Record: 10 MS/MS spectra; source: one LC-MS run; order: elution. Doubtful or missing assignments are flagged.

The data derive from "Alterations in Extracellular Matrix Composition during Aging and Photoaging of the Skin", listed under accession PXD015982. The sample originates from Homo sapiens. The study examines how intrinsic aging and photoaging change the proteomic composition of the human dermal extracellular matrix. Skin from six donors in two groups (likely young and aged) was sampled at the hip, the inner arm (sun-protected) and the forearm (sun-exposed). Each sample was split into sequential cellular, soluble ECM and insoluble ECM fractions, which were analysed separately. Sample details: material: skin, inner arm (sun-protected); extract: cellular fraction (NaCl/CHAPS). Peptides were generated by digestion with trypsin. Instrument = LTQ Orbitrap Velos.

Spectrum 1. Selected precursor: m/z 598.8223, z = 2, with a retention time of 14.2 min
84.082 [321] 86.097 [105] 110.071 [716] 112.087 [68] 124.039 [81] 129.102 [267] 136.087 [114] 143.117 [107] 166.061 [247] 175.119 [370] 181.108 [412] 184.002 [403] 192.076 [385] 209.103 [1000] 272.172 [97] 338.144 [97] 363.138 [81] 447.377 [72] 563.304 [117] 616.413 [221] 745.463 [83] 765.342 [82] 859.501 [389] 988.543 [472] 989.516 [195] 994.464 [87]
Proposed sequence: AHENEITKVR
Confidence in the match: very high
PTMs: none
Matched intensity: 66%
Observed mass: 1195.630 Da
Peak labels:
ion	m/z
imm(K-NH3)	84.08
imm(L/I)	86.10
imm(H)	110.07
imm(R-NH3)	112.09
y1	175.12
a2	181.11
b2	209.10
b3	338.14
y9++	563.30
y5	616.41
y6	745.46
y7	859.50
y8	988.54

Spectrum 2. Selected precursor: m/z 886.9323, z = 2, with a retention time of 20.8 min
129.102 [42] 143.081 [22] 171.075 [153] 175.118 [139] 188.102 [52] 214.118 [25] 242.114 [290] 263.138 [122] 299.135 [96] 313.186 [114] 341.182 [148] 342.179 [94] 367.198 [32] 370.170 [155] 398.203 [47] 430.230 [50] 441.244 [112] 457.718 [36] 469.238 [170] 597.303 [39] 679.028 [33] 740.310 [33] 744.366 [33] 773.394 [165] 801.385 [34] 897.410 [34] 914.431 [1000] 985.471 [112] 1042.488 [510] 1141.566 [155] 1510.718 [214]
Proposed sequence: unassigned
Observed mass: 1771.850 Da

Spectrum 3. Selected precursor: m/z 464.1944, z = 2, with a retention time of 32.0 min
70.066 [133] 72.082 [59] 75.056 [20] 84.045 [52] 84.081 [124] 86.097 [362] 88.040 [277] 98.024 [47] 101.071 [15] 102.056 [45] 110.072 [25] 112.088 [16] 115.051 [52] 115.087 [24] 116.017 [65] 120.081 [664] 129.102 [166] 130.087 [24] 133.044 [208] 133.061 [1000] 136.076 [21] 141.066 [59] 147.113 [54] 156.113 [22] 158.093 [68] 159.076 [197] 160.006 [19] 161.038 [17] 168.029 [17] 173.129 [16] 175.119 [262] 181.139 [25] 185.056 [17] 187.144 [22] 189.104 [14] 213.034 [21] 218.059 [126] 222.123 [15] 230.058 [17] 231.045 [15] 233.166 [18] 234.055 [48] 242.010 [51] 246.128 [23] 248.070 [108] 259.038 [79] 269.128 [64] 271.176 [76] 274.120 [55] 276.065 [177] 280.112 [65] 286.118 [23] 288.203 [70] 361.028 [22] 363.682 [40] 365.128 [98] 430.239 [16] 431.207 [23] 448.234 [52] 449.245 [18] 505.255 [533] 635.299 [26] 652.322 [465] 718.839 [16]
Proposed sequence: DC(+57.02)FGC(+57.02)LR
Confidence in the match: very high
PTMs: carbamidomethylation on C2 and carbamidomethylation on C5
Matched intensity: 56%
Observed mass: 926.374 Da
Peak labels:
ion	m/z
imm(L/I)	86.10
a1	88.04
imm(R-NH3)	112.09
imm(F)	120.08
imm(C(cam))	133.04
y1-NH3	158.09
y1	175.12
int. GC(+57.02)	218.06
int. C(+57.02)L-CO	246.13
a2	248.07
y2-NH3	271.18
int. C(+57.02)L	274.12
b2	276.07
y2	288.20
int. C(+57.02)FG	365.13
y3-NH3	431.21
y3	448.23
y4	505.26
y5-NH3	635.30
y5	652.32

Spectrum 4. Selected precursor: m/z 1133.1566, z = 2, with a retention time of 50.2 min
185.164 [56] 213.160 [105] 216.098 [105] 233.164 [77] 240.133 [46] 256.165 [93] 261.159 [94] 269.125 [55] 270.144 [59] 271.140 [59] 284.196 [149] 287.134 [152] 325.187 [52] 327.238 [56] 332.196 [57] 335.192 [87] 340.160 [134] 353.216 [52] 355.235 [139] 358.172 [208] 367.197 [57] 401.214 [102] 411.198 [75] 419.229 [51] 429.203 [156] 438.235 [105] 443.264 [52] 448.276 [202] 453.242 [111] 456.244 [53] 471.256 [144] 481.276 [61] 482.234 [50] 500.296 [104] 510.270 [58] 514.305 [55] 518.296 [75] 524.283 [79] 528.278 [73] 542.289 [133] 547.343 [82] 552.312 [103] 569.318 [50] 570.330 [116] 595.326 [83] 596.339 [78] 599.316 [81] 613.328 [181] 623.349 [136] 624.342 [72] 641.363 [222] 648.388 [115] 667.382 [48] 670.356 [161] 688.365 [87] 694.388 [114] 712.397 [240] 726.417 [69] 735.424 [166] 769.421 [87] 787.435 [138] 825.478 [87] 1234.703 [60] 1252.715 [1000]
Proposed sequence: unknown
Observed mass: 2264.299 Da

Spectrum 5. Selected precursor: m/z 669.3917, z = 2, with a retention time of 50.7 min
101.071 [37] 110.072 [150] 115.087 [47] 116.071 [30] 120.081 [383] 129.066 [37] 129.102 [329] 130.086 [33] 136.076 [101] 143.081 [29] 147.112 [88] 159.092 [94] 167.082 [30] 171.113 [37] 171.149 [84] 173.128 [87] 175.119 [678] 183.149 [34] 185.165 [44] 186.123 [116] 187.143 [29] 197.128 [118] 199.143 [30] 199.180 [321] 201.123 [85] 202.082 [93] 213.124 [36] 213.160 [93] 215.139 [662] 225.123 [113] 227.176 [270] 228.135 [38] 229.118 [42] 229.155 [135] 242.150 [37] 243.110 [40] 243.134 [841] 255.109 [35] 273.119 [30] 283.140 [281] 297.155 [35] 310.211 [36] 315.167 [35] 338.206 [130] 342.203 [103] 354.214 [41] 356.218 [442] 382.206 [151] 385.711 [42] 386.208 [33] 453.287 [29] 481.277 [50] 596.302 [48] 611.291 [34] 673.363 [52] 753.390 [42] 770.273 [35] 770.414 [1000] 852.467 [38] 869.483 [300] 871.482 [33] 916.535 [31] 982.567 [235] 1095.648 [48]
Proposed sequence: ELLIVPGQVVDR
Confidence in the match: very high
PTMs: none
Matched intensity: 70%
Observed mass: 1336.769 Da
Peak labels:
ion	m/z
imm(Q)	101.07
int. VV-CO	171.15
y1	175.12
int. IV-CO	185.17
int. VP	197.13
int. VV	199.14
int. LL-CO	199.18
int. IV	213.16
a2	215.14
b2-H2O	225.12
int. LL	227.18
int. QV	228.14
b2	243.13
y2-NH3	273.12
int. PGQ	283.14
int. IVP	310.21
b3-H2O	338.21
b3	356.22
int. VPGQ	382.21
y7++	385.71
int. PGQVV	481.28
int. PGQVVD	596.30
y6	673.36
y7-NH3	753.39
y7	770.41
y8	869.48
y9	982.57
y10	1095.65

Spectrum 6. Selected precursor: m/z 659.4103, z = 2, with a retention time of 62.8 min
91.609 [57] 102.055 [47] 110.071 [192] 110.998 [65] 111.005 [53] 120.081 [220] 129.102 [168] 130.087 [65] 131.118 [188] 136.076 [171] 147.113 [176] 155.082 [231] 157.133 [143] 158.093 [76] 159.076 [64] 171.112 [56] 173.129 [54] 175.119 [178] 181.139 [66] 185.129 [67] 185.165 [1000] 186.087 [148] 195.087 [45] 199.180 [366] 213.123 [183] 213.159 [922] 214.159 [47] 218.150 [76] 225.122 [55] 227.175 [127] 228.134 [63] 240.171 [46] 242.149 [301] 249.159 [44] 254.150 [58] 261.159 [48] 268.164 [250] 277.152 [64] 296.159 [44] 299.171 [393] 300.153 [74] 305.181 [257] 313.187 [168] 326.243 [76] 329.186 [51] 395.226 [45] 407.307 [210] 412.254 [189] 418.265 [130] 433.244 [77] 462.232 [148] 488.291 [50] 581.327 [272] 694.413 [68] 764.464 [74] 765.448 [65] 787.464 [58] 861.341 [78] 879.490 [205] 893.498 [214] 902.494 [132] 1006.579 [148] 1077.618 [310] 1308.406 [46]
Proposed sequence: LVLLNAIYLSAK
Confidence in the match: very high
PTMs: none
Matched intensity: 45%
Observed mass: 1316.806 Da
Peak labels:
ion	m/z
y1-H2O	129.10
y1-NH3	130.09
imm(Y)	136.08
y1	147.11
a2	185.17
b2	213.16
y2	218.15
int. LNA	299.17
y3	305.18
b3	326.24
int. LLNA	412.25
y4	418.27
int. NAIY	462.23
y5	581.33
y6	694.41
y7	765.45
y8	879.49

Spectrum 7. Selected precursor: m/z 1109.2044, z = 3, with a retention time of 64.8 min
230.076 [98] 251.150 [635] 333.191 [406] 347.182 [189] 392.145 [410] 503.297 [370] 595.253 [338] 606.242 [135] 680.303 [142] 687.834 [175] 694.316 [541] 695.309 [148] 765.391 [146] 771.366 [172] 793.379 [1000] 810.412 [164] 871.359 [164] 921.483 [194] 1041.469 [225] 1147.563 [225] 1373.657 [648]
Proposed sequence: HLNDDVVKIDFEDVIAEPEGTHSFDGIWK
Confidence in the match: high
PTMs: none
Matched intensity: 80%
Observed mass: 3324.591 Da
Peak labels:
ion	m/z
int. ND	230.08
b2	251.15
y2	333.19
b3-H2O	347.18
int. DFE	392.15
y4	503.30
b5	595.25
b6	694.32
y6	765.39
b7	793.38
b8	921.48
y10	1147.56
y12	1373.66

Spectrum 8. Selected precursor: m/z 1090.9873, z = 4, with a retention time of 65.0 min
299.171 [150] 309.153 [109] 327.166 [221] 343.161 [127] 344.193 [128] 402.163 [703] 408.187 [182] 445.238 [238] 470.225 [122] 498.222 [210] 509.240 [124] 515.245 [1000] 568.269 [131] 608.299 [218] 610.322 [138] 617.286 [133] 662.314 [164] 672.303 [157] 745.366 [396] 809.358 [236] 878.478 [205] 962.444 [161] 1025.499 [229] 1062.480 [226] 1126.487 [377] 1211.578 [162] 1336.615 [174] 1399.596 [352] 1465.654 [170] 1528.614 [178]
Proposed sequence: DTANLFPQTSLTLHM(+15.99)WPDTEGTFNVEC(+57.02)LTTDHYTGGM(+15.99)K
Confidence in the match: high
PTMs: oxidation on M15, carbamidomethylation on C27 and oxidation on M37
Matched intensity: 75%
Observed mass: 4359.920 Da
Peak labels:
ion	m/z
int. ANL	299.17
int. PQT-H2O	309.15
int. PQT	327.17
int. NVE	343.16
y4-CH4SO	344.19
b4	402.16
y4	408.19
y5-CH4SO	445.24
b5-NH3	498.22
y5	509.24
b5	515.25
y6-CH4SO	608.30
b6	662.31
y6	672.30
y7-CH4SO	745.37
y7	809.36
y10-CH4SO	1062.48
y10	1126.49
y12	1399.60

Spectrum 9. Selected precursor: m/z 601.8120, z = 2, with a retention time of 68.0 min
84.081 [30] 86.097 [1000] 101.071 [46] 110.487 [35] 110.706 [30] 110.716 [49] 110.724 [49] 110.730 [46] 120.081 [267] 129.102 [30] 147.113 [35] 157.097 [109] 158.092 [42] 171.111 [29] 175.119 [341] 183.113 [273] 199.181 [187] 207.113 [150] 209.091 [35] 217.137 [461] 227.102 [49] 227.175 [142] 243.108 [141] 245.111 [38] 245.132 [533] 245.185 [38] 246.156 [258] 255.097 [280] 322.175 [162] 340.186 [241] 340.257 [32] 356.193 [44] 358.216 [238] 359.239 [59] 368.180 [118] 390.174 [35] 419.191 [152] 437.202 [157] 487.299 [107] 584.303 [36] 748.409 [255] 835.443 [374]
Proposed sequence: unassigned
Observed mass: 1201.609 Da

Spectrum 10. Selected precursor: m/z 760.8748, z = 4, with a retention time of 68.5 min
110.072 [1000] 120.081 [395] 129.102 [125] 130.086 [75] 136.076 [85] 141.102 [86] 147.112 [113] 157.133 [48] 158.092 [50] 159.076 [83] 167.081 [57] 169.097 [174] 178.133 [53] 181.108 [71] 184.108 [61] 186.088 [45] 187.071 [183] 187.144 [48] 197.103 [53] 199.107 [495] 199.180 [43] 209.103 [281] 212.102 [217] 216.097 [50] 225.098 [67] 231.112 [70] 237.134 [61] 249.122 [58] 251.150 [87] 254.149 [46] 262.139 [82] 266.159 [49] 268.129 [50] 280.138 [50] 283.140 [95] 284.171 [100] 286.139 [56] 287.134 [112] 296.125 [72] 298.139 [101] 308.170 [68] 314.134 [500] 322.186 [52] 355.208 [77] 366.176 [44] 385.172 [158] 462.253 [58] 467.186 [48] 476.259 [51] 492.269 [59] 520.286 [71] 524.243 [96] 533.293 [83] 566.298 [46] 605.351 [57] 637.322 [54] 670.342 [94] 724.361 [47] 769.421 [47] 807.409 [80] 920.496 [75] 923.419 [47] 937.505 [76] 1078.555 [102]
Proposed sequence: none found
Observed mass: 3039.470 Da